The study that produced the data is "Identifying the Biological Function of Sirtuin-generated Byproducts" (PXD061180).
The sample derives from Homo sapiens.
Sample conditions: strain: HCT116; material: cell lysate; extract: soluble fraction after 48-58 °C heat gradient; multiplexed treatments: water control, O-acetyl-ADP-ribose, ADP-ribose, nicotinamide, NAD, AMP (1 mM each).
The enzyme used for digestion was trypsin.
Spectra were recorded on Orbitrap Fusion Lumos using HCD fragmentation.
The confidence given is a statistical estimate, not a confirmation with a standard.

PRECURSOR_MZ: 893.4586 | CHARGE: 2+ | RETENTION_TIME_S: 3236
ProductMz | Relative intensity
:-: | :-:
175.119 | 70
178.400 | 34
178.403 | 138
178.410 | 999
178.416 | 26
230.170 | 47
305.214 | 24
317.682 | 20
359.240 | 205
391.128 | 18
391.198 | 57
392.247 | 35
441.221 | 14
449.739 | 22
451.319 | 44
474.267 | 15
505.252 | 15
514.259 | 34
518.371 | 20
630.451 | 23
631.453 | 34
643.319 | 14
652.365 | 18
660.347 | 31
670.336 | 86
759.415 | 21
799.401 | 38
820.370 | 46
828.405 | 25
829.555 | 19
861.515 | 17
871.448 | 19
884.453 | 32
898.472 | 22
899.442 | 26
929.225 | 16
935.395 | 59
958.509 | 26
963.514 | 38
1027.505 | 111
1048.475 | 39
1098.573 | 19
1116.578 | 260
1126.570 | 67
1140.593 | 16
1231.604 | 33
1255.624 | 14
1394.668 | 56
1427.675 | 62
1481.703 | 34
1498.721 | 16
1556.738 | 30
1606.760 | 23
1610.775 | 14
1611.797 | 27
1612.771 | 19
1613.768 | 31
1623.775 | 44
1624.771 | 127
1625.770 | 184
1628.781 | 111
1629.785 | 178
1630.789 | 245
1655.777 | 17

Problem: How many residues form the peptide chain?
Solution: 13 residues in total.

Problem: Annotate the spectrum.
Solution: 1116.578 y10, 359.240 y3, 1027.505 b7, 670.336 b3, 175.119 y1, 1126.570 b8, 1427.675 b10, 1394.668 y12, 392.247 b1, 1231.604 y11, 884.453 precursor-H2O^2+, 660.347 y5, 1611.797 b12, 899.442 b6, 958.509 y8, 828.405 b5, 305.214 cleaved tag, 759.415 y6, 871.448 a6, 1098.573 y10-H2O, 1498.721 b11, 474.267 y4, 643.319 y5-NH3

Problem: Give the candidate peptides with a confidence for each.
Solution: [+304.2071]-SYDGTAQVWDALR, probability 99%

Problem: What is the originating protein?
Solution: Gem-associated protein 5 (GEMIN5, Q8TEQ6), residues 659 to 671.